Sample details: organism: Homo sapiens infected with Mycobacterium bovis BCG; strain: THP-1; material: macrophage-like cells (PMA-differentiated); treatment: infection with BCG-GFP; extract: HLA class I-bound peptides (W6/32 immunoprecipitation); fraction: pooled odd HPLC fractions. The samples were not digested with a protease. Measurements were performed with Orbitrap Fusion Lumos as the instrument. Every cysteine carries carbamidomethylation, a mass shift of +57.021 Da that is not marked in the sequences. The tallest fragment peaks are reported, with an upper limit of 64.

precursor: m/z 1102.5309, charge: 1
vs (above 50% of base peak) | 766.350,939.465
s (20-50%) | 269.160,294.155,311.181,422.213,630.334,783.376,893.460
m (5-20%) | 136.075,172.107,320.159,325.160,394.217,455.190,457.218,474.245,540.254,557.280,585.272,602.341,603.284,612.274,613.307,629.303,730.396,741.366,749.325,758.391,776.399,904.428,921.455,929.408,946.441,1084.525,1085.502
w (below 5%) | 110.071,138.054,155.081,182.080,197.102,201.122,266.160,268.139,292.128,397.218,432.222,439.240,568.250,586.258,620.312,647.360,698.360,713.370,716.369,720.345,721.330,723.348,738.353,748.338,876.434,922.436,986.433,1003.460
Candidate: VGYPGRQYY (prob. 0.99)
Modified residues: none | Formula: C52H71N13O14 | Theoretical neutral mass: 1101.5243 Da | Error: -0.7 ppm | Bonds covered: 7 of 8 | Protein: Rhomboid-related protein 4 (RHBDD1, Q8TEB9) | Position in protein: 225-233 | Precursor neutral mass: 1101.524 Da | Order not fixed by the main ion series: P4-G5
Annotation:
ion	m/z
y1	182.08
y4	629.30
y6	783.38
y7	946.44
y8	1003.46
b3	320.16
b6	630.33
b7	758.39
b8	921.46
y3-H2O	455.19
y4-NH3	612.27
y6-NH3	766.35
y7-NH3	929.41
y8-NH3	986.43
b6-NH3	613.31
b7-NH3	741.37
b8-NH3	904.43
a6	602.34
a7	730.40
a8	893.46
precursor-H2O	1084.53
precursor-NH3	1085.50
int PGR	311.18
int PGRQ	439.24
int YPGR	474.25
imm(Y)	136.08